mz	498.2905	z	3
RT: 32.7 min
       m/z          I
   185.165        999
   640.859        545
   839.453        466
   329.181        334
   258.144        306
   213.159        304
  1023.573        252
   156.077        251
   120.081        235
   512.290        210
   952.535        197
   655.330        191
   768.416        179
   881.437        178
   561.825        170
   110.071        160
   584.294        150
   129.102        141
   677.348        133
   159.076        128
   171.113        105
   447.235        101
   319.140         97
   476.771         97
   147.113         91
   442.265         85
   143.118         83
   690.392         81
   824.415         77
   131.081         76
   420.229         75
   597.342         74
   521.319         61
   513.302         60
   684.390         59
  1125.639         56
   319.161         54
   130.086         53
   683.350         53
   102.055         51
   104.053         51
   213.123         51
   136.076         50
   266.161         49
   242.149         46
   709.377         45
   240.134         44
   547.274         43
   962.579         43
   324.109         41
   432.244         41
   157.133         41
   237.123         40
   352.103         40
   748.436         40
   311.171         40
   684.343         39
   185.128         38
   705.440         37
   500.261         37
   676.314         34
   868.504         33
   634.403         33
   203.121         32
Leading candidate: LVSAVAIALAHKYH
Estimated confidence: 0.99
Molecular formula: C70H113N19O17
Error: -4.4 ppm
Intensity explained: 74%
From protein: Hemoglobin subunit epsilon (HBE1, P02100)
Protein's organism: Homo sapiens
Observed mass: 1491.850 Da
Peak assignments: 185.165 = a2+ | 640.859 = y12++ | 839.453 = y7+ | 329.181 = int SAVA | 258.144 = int VSA | 213.159 = b2+ | 1023.573 = y9+ | 156.077 = y1+ | 512.290 = y9++ | 952.535 = y8+ | 655.330 = y5+ | 768.416 = y6+ | 561.825 = y10++ | 110.071 = imm(H) | 584.294 = y4+ | 159.076 = int SA | 171.113 = int AV | 447.235 = y3+ | 319.140 = y2+ | 476.771 = y8++ | 143.118 = int AV-CO | 690.392 = y13++ | 131.081 = int SA-CO | 420.229 = y7++ | 597.342 = y11++ | 136.076 = imm(Y) | 266.161 = int HK | 242.149 = int AVA | 240.134 = int VSA-H2O | 157.133 = int AI-CO | 185.128 = int AI | 500.261 = int AHKY

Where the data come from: Species sampled: Homo sapiens. The sample: clinical group: histologically normal; time: fetal; material: heart; extract: SDS-PAGE gel protein fractionation; method: gel fractionation, LTQ Orbitrap Velos; fraction: 26. Fragmentation mode: HCD.